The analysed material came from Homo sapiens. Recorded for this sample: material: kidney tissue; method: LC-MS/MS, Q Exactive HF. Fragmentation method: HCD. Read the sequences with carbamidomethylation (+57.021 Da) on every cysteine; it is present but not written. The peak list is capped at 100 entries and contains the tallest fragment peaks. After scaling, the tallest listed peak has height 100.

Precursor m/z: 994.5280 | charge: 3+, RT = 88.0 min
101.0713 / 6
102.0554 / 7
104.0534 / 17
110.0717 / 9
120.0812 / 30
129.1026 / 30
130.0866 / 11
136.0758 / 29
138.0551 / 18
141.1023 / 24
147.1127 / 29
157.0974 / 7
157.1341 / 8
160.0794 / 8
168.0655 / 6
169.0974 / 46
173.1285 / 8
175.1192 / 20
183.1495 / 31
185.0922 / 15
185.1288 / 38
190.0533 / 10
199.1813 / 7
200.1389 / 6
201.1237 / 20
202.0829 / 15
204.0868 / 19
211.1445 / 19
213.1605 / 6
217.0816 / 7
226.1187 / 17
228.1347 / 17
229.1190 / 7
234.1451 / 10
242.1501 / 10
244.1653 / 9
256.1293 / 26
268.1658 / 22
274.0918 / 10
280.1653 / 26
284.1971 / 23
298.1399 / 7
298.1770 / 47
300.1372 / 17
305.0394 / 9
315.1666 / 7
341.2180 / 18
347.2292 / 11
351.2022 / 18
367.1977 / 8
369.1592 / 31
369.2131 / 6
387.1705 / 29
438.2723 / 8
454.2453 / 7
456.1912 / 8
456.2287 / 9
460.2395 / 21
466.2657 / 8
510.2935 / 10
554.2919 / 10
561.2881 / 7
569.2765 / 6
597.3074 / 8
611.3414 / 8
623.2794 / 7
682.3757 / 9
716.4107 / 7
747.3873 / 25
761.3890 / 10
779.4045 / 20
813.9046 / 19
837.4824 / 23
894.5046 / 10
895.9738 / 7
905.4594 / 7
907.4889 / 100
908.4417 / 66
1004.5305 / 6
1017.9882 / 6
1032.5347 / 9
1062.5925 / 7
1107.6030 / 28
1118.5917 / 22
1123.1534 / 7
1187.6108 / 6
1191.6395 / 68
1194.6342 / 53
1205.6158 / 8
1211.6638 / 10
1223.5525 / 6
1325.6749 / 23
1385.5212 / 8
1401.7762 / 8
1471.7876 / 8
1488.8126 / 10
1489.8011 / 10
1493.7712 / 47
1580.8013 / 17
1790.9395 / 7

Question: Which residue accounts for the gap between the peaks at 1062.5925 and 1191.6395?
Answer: Observed 129.0470, residue mass 129.0426, matched to glutamate (E).

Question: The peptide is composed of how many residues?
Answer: The peptide is 31 residues long.

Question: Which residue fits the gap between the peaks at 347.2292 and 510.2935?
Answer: The gap comes to 163.0643. The residue that fits is tyrosine (Y), residue mass 163.0633.

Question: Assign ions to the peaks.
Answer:
y8: 907.4889
b14: 1191.6395
y11: 1194.6342
int(PLS): 298.1770
y14: 1493.7712
b2: 185.1288
y1-H2O: 129.1026
imm. Y: 136.0758
y1: 147.1127
int(SPAM): 387.1705
y10: 1107.6030
int(PLS-H2O): 280.1653
int(SPA): 256.1293
y14++: 747.3873
y12: 1325.6749
b3: 284.1971
b10: 837.4824
int(AVP): 268.1658
int(PAM): 300.1372
int(AGP): 226.1187
y15: 1580.8013
imm. M: 104.0534
y3: 347.2292
y1-NH3: 130.0866
y2: 234.1451
b11: 894.5046
y4: 510.2935
b17: 1488.8126
y6: 682.3757
b16: 1401.7762
b5: 438.2723
a2: 157.1341
int(PLSPAM): 597.3074
int(PLSPA): 466.2657
y5: 611.3414
y8++: 454.2453
int(PAE): 298.1399
y17++: 895.9738
imm. E: 102.0554
b13: 1062.5925
y17: 1790.9395
int(PGLT): 369.2131
imm. Q: 101.0713

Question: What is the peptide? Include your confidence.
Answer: LAVPGLTGGAGPAEPLSPAMSISPQATYLSK
Certainty: secure, 99%

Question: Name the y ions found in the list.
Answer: y1, y2, y3, y4, y5, y6, y8, y10, y11, y12, y14, y15 and y17.

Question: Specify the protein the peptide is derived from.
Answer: NHS-like protein 3 (NHSL3, Q9P206), residues 264 to 294.